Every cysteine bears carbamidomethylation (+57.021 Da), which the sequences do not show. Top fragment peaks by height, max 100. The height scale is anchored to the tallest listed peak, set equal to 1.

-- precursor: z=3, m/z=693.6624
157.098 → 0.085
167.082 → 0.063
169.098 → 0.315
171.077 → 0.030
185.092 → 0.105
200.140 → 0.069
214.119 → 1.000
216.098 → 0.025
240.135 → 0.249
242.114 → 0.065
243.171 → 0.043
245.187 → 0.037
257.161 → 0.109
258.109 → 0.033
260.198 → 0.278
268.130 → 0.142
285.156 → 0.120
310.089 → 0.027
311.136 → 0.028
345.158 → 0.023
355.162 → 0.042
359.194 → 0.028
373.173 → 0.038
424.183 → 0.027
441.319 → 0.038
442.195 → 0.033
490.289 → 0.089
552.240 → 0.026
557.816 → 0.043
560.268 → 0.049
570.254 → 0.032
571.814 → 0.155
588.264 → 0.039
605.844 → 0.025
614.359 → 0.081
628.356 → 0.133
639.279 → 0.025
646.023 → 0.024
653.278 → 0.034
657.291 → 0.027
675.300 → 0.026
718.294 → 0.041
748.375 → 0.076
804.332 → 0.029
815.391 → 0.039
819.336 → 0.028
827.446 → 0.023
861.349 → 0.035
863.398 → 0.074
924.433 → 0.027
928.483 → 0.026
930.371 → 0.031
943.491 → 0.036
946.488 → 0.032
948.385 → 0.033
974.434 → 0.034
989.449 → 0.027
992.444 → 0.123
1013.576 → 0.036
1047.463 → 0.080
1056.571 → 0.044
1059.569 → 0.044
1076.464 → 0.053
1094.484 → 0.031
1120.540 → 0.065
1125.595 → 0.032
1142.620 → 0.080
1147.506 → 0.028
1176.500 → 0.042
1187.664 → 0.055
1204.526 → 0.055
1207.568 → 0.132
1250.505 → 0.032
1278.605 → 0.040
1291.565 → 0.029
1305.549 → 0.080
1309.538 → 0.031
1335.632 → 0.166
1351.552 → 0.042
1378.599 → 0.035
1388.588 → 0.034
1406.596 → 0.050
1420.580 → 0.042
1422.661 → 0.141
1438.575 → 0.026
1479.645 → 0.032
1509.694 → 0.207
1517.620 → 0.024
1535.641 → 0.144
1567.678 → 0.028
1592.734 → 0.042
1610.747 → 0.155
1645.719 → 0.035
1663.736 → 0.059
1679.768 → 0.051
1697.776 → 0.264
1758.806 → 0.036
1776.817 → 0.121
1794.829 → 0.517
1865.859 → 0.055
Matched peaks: 260.198 (y2 +KL) | 490.289 (y4 +TE) | 748.375 (y6 +EE) | 863.398 (y7 +D) | 992.444 (y8 +E) | 1120.540 (y9 +K) | 1207.568 (y10 +S) | 1278.605 (y11 +A) | 1335.632 (y12 +G) | 1422.661 (y13 +S) | 1509.694 (y14 +S) | 1610.747 (y15 +T) | 1697.776 (y16 +S) | 1794.829 (y17 +P) | 1865.859 (y18 +A) | 214.119 (b3 +AAA) | 285.156 (b4 +A) | 243.171 (y2-NH3) | 1592.734 (y15-H2O) | 1679.768 (y16-H2O) | 1776.817 (y17-H2O) | 924.433 (y18-H2O++) | 257.161 (a4) | 157.098 (int. PS-CO) | 167.082 (int. PS-H2O) | 169.098 (int. AP) | 185.092 (int. PS) | 216.098 (int. SGA) | 240.135 (int. AAP) | 355.162 (int. KED-H2O) | 359.194 (int. TEK) | 373.173 (int. KED)
Top candidate: AAAAPSTSSGASKEDEETEKL (very strong)
Mods: none
Molecular formula: C84H139N23O38
Precursor mass error: +0.1 ppm
Bonds covered: 15 of 20
Taxon: Caenorhabditis elegans
Precursor neutral mass: 2077.965 Da
Order not fixed by the main ion series: T18-E19, K20-L21

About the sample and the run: The specimen is from Caenorhabditis elegans. The study asks whether the disordered C-terminal domain of the synaptonemal complex protein SYP-4 carries phosphorylation sites that regulate meiotic crossovers in C. elegans. HA-tagged SYP-4 was immunoprecipitated from meiotic nuclei of synchronised young adults (three biological replicates; two trypsin-digested, one chymotrypsin-digested) and analysed for phosphosites. There are no treatment or genotype comparisons. Sample conditions: strain: syp-4::ha(ie29); gfp::cosa-1(meIs8); genotype: HA-tagged SYP-4, GFP-tagged COSA-1; material: meiotic nuclei from germline; time: young adult (48 hours after L1); medium: peptone-enriched nematode growth medium with E. coli OP50; treatment: bait: anti-HA antibody (SYP-4::HA); extract: anti-HA immunoprecipitation, in-gel digestion. Cleaved with chymotrypsin.